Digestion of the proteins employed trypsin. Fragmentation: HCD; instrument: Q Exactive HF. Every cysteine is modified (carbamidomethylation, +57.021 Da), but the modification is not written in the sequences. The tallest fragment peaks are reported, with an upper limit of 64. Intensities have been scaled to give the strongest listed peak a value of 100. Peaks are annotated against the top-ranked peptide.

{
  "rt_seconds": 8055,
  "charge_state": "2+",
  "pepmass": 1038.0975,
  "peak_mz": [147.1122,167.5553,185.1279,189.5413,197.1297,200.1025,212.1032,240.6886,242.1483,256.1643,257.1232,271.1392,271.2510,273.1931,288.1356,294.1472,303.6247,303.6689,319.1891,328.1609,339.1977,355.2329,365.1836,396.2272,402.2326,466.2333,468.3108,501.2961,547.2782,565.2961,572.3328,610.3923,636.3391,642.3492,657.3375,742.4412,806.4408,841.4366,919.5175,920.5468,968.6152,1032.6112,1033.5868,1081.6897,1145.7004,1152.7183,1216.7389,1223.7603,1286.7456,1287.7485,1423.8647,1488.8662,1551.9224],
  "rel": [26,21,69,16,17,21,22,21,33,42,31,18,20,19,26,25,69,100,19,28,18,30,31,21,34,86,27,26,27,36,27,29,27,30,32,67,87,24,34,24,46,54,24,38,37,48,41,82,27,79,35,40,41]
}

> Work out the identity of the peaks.
147.1122 [y1 +K], 294.1472 [y2 +M(ox)], 365.1836 [y3 +A], 466.2333 [y4 +T], 565.2961 [y5 +V], 636.3391 [y6 +A], 806.4408 [y8 +GL], 919.5175 [y9 +L], 1032.6112 [y10 +L], 1145.7004 [y11 +I], 1216.7389 [y12 +A], 1287.7485 [y13 +A], 185.1279 [b2 +IA], 256.1643 [b3 +A], 402.2326 [y4-CH4SO], 742.4412 [y8-CH4SO], 968.6152 [y10-CH4SO], 1081.6897 [y11-CH4SO], 1223.7603 [y13-CH4SO], 242.1483 [internal-VAA], 257.1232 [internal-AQG], 271.1392 [internal-AAQ], 328.1609 [internal-AAQG], 355.2329 [internal-VAAI]

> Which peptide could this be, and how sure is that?
IAAQGFTVAAILLGLAVTAM(ox)K [99%]

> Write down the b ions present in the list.
b2 and b3.